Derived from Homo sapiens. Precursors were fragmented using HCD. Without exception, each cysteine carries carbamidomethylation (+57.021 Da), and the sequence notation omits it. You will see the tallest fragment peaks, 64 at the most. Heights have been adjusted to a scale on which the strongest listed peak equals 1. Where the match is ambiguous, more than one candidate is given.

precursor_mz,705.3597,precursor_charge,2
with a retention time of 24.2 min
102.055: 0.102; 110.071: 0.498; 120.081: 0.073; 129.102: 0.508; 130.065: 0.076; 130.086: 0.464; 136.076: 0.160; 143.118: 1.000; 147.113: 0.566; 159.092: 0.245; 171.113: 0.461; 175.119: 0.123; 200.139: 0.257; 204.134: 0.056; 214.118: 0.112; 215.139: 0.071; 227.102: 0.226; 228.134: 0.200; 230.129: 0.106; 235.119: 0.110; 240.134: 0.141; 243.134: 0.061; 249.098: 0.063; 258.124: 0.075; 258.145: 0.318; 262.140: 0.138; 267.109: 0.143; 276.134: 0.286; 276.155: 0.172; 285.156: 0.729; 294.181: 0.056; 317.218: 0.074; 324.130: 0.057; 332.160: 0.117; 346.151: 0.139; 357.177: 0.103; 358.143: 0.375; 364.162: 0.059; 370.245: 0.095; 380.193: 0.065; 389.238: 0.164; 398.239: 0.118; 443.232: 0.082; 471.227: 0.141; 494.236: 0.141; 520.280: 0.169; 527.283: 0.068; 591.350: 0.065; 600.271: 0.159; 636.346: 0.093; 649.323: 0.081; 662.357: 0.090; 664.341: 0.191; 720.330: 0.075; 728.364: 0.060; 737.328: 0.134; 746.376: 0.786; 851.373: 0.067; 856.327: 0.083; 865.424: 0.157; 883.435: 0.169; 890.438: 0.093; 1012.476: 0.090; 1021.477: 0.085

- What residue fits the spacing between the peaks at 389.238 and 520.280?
  The match is methionine (M): gap 131.042, residue mass 131.040.

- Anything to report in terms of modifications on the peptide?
  None.

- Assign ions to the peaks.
  - 147.11: y1 +K
- 276.16: y2 +E
- 389.24: y3 +L
- 520.28: y4 +M
- 649.32: y5 +E
- 746.38: y6 +P
- 883.44: y7 +H
- 1012.48: y8 +E
- 171.11: b2 +AV
- 285.16: b3 +N
- 398.24: b4 +L
- 527.28: b5 +E
- 664.34: b6 +H
- 890.44: b8 +PE
- 1021.48: b9 +M
- 129.10: y1-H2O
- 130.09: y1-NH3
- 258.15: y2-H2O
- 728.36: y6-H2O
- 865.42: y7-H2O
- 143.12: a2
- 370.25: a4
- 636.35: a6
- 200.14: int NL-CO
- 214.12: int VN
- 215.14: int LE-CO
- 227.10: int PE
- 228.13: int NL
- 235.12: int HP
- 243.13: int LE
- 249.10: int EH-H2O
- 267.11: int EH
- 346.15: int EHP-H2O
- 357.18: int NLE
- 358.14: int PEM
- 364.16: int EHP
- 380.19: int LEH
- 471.23: int PEML
- 494.24: int NLEH
- 600.27: int PEMLE
- 102.06: immonium E
- 110.07: immonium H

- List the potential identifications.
  AVNLEHPEMLEK
Reliability: very strong
Next best: none in contention

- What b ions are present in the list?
  b2, b3, b4, b5, b6, b8 and b9.

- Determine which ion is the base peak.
  m/z 143.118 is identified as a2, representing the first 2 residues (AV), charge 1+, minus CO.